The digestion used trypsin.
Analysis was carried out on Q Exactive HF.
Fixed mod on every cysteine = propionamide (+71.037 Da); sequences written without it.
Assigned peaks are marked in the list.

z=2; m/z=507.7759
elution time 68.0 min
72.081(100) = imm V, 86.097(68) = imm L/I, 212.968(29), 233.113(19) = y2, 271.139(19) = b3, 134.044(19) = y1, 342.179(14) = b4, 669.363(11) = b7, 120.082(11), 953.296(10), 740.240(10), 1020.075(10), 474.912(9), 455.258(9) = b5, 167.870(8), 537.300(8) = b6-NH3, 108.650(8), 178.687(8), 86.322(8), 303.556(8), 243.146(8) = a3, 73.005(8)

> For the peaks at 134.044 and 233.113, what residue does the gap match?
The match is valine (V): gap 99.069, residue mass 99.068.

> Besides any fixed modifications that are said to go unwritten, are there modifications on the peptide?
No, nothing to report.

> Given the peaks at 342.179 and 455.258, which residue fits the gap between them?
A difference of 113.079 is observed; it matches leucine or isoleucine (L/I), residue mass 113.084.

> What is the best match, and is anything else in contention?
NGVAIVDIVD
Est. probability: 0.99

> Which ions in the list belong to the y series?
y1 and y2.

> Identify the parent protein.
Superoxide dismutase [Cu-Zn] (SOD1, P00442), residues 91 to 100 (shared; other genes: 2).

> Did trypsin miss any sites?
Missed cleavages: none.